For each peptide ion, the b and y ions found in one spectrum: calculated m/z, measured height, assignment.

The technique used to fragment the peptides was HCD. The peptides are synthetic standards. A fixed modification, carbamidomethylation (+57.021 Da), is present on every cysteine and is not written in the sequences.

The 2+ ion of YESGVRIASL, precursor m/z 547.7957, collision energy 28
132.102	8	y1
219.134	17	y2
290.171	1	y3
293.113	46	b2
380.145	4	b3
438.732	1	b8^2
482.248	1	b9^2
559.356	8	y5
658.425	3	y6
692.336	3	b6
715.446	14	y7
802.478	100	y8
805.420	3	b7
876.457	9	b8
931.521	14	y9
963.489	4	b9

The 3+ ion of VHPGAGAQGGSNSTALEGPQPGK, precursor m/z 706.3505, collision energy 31
147.113	8	y1
204.134	12	y2
237.135	48	b2
295.656	2	b7^2
301.187	100	y3
359.685	2	b8^2
388.196	3	b9^2
413.227	2	y8^2
416.707	3	b10^2
462.246	4	b5
517.244	8	b12^2
519.267	2	b6
526.298	14	y5
560.760	6	b13^2
583.320	56	y6
590.305	10	b7
611.284	3	b14^2
646.803	7	b15^2
700.344	2	y15^2
703.345	2	b16^2
712.362	44	y7
718.363	12	b8
767.866	2	b17^2
775.385	5	b9
825.446	32	y8
832.406	8	b10
896.484	35	y9
919.438	6	b11
940.958	4	y21^2
957.459	2	b21^2
997.531	14	y10
1033.481	6	b12
1084.563	7	y11
1120.513	4	b13
1198.606	4	y12
1292.598	7	b15
1405.682	3	b16
1534.724	3	b17

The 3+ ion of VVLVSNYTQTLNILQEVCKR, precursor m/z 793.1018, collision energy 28
175.119	5	y1
199.144	45	b2
312.228	37	b3
411.297	5	b4
463.245	4	y3
562.313	2	y4
687.382	2	y11^2
691.356	5	y5
751.411	6	y12^2
801.935	19	y13^2
819.414	6	y6
883.467	15	y14^2
932.498	10	y7
940.488	19	y15^2
984.004	100	y16^2
1033.539	52	y17^2
1045.582	4	y8
1090.081	54	y18^2
1159.625	5	y9
1272.709	2	y10
1373.757	4	y11

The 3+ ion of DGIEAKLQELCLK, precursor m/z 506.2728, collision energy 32
147.113	31	y1
173.056	20	b2
260.197	24	y2
286.140	18	b3
415.182	3	b4
420.228	30	y3
516.299	64	y8^2
533.312	27	y4
551.818	73	y9^2
616.339	100	y10^2
662.354	43	y5
672.881	18	y11^2
701.392	11	y12^2
790.413	62	y6
903.497	82	y7
1031.592	9	y8
1102.629	4	y9

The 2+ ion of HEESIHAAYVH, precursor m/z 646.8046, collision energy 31
156.077	100	y1
255.145	20	y2
267.109	28	b2
367.167	6	b6^2
402.685	10	b7^2
418.208	9	y3
438.204	36	b8^2
519.736	26	b9^2
569.270	9	b10^2
596.267	8	b5
697.342	10	y6
733.326	11	b6
804.363	7	b7
875.401	10	b8
897.458	7	y8
1026.500	16	y9
1038.464	18	b9
1137.532	27	b10
1155.543	9	y10